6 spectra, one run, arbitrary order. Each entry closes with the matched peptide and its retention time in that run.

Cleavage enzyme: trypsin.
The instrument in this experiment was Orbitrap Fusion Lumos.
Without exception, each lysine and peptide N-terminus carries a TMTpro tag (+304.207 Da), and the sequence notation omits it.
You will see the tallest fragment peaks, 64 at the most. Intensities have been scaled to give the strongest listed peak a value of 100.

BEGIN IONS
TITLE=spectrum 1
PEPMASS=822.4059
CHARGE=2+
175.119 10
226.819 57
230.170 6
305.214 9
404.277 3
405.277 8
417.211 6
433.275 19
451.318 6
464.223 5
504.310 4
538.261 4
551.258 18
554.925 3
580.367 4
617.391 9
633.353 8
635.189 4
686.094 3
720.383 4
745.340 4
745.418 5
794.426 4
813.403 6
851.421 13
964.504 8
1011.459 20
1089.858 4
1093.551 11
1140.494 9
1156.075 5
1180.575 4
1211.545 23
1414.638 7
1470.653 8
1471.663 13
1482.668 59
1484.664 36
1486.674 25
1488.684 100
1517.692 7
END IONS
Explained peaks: 175.119 y1; 305.214 tag ion; 405.277 a1; 433.275 b1; 464.223 y4; 504.310 b2; 551.258 y5; 633.353 b3; 720.383 b4; 813.403 precursor-H2O++; 851.421 b5; 964.504 b6; 1011.459 y9; 1093.551 b7; 1140.494 y10; 1180.575 b8; 1211.545 y11
Sequence: QAESMLESMASR
Est. probability: 0.99
Also possible: -
Elution time: 68.5 minutes

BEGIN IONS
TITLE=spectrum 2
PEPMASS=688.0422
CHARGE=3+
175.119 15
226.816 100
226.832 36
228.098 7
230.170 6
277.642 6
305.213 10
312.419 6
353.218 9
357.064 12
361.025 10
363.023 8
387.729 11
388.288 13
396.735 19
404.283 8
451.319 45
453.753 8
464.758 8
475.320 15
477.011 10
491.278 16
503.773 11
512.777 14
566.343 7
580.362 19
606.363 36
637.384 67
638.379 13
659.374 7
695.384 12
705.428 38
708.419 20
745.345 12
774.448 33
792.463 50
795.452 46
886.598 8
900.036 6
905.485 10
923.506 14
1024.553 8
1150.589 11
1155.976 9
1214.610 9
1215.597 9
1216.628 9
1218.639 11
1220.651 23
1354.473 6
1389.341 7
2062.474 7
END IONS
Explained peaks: 305.213 tag ion; 404.283 b1; 451.319 y1; 475.320 b2; 491.278 y7++; 580.362 y2; 606.363 b3; 637.384 y3; 705.428 b4; 708.419 y4; 774.448 b5-H2O; 792.463 b5; 795.452 y5; 905.485 b6-H2O; 923.506 b6; 1024.553 b7; 1150.589 b9-H2O
Sequence: VAMVSMTGSVSAGEK
Est. probability: 0.99
Also possible: -
Elution time: 68.4 minutes

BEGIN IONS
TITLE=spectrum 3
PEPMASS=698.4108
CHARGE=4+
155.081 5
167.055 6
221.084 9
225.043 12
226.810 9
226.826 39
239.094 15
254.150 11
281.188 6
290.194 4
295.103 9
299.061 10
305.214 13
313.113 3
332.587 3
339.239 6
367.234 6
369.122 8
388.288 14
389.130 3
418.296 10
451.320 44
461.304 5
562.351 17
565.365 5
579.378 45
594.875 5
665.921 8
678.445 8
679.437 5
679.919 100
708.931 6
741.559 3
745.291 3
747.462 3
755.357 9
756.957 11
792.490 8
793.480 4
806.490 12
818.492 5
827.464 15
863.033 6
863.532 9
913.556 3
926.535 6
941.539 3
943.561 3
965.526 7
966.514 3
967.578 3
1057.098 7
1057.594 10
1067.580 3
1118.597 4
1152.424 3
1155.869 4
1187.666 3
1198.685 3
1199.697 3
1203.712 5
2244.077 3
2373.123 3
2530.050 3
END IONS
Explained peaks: 155.081 int PG; 254.150 int PGV; 290.194 y2++; 305.214 tag ion; 367.234 int PGVI; 389.130 int TGDD; 418.296 b1; 451.320 y1; 562.351 y2-NH3; 565.365 b2; 579.378 y2; 678.445 y3; 679.919 b6++; 756.957 b8++; 793.480 y4; 806.490 b9++; 827.464 b4; 863.033 b10++; 863.532 b10++ iso1; 913.556 b11++; 926.535 b5; 965.526 y6; 1057.098 b14++; 1057.594 b14++ iso1
Sequence: IFDFVKPGVITGDDVQK
Est. probability: 0.99
Also possible: -
Elution time: 86.3 minutes

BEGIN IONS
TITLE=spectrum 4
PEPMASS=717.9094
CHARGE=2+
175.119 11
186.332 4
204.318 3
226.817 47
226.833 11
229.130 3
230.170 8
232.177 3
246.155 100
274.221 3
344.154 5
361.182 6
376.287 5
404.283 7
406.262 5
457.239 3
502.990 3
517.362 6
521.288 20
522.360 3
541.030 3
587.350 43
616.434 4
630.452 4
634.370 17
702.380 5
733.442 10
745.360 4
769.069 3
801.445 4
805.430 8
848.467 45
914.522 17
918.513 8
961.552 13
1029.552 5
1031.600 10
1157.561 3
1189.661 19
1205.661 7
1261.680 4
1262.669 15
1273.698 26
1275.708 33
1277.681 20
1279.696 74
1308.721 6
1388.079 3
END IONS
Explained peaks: 175.119 y1; 229.130 y2-NH3; 246.155 y2; 344.154 y3-NH3; 361.182 y3; 406.262 b1; 457.239 y4-NH3; 521.288 b2; 587.350 y5; 634.370 b3; 702.380 y6; 733.442 b4; 801.445 y7; 848.467 b5; 914.522 y8; 961.552 b6; 1029.552 y9; 1189.661 b8
Sequence: TDIVDLIDAR
Est. probability: 0.99
Also possible: -
Elution time: 81.2 minutes

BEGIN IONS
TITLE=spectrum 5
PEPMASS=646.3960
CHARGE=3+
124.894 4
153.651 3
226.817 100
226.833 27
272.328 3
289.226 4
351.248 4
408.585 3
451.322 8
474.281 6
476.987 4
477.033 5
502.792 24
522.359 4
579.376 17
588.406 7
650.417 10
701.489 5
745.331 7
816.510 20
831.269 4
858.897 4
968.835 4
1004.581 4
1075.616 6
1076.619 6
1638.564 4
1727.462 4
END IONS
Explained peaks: 451.322 y1; 474.281 y12+++; 522.359 y2; 579.376 y3; 588.406 b3; 650.417 y4; 701.489 b4; 816.510 b5; 1004.581 b7; 1075.616 b8; 1076.619 b8 iso1
Sequence: VLALDMGALVAGAK
Est. probability: 0.99
Also possible: -
Elution time: 90.0 minutes

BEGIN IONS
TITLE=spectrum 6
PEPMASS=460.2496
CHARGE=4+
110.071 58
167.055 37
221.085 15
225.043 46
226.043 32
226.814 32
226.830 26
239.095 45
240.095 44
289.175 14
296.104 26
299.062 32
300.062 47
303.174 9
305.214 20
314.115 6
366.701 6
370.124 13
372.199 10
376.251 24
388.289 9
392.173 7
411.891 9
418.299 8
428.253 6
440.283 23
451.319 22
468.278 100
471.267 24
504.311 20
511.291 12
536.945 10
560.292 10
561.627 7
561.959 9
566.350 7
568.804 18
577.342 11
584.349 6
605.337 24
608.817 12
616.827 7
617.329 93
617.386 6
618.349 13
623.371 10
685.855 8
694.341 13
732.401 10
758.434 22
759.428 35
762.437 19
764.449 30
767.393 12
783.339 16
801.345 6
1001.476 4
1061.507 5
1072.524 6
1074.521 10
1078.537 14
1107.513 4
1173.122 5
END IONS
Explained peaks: 110.071 immonium H; 303.174 b2++; 305.214 tag ion; 411.891 y8+++; 440.283 a1; 451.319 y1; 468.278 b1; 511.291 y6++; 560.292 y7-NH3++; 566.350 y2; 568.804 y7++; 577.342 a2; 605.337 b2; 608.817 y8-NH3++; 617.329 y8++; 623.371 y3; 685.855 y9++; 694.341 b9++
Sequence: YHPDRNQGDK
Est. probability: 0.99
Also possible: -
Elution time: 29.3 minutes